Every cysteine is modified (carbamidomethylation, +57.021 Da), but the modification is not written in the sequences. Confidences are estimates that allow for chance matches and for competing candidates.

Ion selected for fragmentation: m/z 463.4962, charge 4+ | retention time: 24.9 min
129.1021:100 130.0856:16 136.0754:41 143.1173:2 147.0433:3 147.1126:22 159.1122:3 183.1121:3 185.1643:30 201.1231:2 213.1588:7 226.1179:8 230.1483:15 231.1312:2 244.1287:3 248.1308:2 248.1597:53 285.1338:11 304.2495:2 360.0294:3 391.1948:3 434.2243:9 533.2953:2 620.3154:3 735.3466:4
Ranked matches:
1. VLDKFHFTKDSVADTK: fairly confident, 90%
Formula: C84H131N21O26 | Precursor error: -0.9 ppm | Explained intensity: 80% | Precursor neutral mass: 1849.956 Da | Residues the ladder does not order: V1-L2, D3-K9, A13-D14
Annotation:
y1 +K: 147.1126
y2 +T: 248.1597
y4 +AD: 434.2243
y5 +V: 533.2953
y6 +S: 620.3154
y7 +D: 735.3466
b2 +VL: 213.1588
y1-H2O: 129.1021
y1-NH3: 130.0856
y2-H2O: 230.1483
y2-NH3: 231.1312
a2: 185.1643
int DK: 244.1287
int FH: 285.1338
int DKF: 391.1948

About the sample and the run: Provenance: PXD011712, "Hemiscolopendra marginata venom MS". The biological material was derived from Hemiscolopendra marginata. The sample: material: whole venom; treatment: spiked with E. coli protein standards. enzyme=trypsin. Data were collected on Q Exactive.